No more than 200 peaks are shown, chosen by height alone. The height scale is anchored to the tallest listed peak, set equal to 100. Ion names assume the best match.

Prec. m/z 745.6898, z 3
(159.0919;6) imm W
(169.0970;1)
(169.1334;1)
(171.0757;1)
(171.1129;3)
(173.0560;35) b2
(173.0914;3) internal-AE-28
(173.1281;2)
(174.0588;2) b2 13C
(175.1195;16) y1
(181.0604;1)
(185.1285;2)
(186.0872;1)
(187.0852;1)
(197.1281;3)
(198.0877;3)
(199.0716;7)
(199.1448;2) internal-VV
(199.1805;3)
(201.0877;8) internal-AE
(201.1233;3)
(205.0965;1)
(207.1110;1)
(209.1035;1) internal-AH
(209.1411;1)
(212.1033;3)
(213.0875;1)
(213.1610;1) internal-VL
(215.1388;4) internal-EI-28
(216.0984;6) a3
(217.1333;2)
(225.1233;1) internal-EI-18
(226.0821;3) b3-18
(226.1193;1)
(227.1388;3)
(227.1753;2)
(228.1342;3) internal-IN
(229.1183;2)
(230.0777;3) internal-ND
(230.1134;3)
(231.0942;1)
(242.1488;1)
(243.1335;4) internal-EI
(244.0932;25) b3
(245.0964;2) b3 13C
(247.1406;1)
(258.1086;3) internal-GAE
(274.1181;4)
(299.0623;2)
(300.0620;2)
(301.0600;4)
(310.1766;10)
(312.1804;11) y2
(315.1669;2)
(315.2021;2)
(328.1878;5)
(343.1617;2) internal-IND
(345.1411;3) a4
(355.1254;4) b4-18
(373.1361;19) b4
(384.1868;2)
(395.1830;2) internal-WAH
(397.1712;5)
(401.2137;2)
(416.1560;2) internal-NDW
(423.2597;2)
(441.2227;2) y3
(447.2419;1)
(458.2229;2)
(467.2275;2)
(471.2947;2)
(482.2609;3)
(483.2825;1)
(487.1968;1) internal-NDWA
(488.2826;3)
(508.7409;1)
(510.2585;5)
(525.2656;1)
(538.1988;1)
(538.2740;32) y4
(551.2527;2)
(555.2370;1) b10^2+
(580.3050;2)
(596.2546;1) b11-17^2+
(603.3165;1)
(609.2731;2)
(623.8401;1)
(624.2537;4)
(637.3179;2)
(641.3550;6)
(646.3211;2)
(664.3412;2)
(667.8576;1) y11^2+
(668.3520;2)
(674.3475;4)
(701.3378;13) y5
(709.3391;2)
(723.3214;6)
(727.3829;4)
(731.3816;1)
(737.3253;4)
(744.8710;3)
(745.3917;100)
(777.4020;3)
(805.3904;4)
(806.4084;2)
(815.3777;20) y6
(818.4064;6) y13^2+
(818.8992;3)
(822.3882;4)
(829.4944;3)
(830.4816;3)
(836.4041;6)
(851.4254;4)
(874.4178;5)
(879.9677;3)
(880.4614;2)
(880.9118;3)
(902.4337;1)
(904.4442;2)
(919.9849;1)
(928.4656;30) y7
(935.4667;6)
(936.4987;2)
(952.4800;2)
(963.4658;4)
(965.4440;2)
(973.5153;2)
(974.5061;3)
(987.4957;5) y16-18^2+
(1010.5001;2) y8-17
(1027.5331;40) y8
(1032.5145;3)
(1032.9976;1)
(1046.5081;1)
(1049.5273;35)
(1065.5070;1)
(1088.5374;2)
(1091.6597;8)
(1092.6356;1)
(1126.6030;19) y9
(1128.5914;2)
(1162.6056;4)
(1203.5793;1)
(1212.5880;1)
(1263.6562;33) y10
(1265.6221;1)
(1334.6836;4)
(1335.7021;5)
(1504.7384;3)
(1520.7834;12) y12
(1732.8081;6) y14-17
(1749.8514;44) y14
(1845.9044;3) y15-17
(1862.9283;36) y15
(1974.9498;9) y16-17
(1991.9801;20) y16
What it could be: {"DGAEINDWAHVVLNYPEHR": "99%"}
Modifications: none
Error: -1.3 ppm
Matched intensity: 55%
Cleavages seen: 17 of 18
Source protein: Oxidoreductase (HWQ14_16810, A0A7H8UKJ5)
Position in protein: 206-224
Neutral mass: 2234.048 Da
Order not fixed by the main ion series: D1-G2

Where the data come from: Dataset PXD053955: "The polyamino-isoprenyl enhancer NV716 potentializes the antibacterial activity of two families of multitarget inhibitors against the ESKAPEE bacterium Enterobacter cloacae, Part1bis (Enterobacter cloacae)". Sampled organism(s): Enterobacter cloacae. Experimental condition: strain: ATCC 23355; material: cell lysate; extract: streptavidin enrichment of click-labelled proteins. Digestion protease: trypsin. Recorded on Q Exactive Plus. Where isotope peaks gave a fragment's charge, it was converted to its singly charged m/z.